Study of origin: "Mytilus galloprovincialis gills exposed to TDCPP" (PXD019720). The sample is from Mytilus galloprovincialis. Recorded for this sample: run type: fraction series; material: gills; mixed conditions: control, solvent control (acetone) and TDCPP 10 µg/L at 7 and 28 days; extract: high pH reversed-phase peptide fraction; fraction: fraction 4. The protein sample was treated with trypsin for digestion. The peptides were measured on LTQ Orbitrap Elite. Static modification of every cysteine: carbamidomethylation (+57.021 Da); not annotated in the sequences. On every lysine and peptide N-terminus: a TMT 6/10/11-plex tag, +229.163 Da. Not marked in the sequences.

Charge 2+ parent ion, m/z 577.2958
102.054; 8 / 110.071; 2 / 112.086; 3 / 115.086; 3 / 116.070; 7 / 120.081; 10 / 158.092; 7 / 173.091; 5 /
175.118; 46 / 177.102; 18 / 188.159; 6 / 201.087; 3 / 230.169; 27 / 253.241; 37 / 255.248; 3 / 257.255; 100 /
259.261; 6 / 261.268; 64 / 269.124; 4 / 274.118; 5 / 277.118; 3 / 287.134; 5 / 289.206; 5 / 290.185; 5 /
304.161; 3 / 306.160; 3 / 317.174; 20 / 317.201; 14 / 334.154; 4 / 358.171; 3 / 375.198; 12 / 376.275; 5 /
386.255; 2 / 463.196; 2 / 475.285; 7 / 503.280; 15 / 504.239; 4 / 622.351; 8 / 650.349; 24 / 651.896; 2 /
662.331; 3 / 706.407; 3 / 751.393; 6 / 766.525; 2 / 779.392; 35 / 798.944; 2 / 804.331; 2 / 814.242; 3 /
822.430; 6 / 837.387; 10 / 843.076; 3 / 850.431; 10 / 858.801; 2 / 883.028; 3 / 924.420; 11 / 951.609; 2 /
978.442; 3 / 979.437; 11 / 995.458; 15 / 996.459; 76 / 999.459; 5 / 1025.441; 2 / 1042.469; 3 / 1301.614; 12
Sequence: SWFEAER
Probability: 0.99
Theoretical neutral mass: 1152.5767 Da | Intensity explained: 37% | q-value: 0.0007 | Precursor neutral mass: 1152.577 Da | Order not fixed by the main ion series: none
Peak identities: 175.118 [y1], 304.161 [y2], 375.198 [y3], 504.239 [y4], 837.387 [y6], 317.201 [b1], 503.280 [b2], 650.349 [b3], 779.392 [b4], 850.431 [b5], 158.092 [y1-NH3], 287.134 [y2-NH3], 358.171 [y3-NH3], 289.206 [a1], 475.285 [a2], 622.351 [a3], 751.393 [a4], 822.430 [a5], 463.196 [int. WFE], 102.054 [imm. E], 112.086 [imm. R-NH3], 120.081 [imm. F], 230.169 [tag ion]